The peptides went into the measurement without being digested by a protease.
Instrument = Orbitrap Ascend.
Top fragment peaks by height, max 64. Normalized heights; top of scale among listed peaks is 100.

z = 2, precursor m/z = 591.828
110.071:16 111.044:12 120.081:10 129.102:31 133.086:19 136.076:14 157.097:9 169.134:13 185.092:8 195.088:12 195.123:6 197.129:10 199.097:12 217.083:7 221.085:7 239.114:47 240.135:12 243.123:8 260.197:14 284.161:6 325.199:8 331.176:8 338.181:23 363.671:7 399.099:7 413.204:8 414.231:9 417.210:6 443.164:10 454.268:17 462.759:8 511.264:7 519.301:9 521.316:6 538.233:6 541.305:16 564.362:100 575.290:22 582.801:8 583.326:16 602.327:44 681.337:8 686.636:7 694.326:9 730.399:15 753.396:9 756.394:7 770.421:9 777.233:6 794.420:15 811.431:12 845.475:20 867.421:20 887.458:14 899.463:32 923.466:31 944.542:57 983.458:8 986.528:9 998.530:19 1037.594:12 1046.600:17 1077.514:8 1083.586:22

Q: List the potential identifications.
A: THVQSQLEKL
Est. probability: 99%

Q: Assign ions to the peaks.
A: 110.071 [immonium H] | 239.114 [b(2)] | 260.197 [y(2)] | 338.181 [b(3)] | 414.231 [y(7)-H2O^2] | 541.305 [y(9)^2] | 583.326 [parent-NH3^2] | 681.337 [b(6)] | 794.420 [b(7)] | 845.475 [y(7)] | 923.466 [b(8)] | 944.542 [y(8)]

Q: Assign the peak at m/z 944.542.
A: The ion y(8) accounts for m/z 944.542: the last 8 residues (VQSQLEKL), charge 1+.

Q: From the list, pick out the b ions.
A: b2, b3, b6, b7 and b8.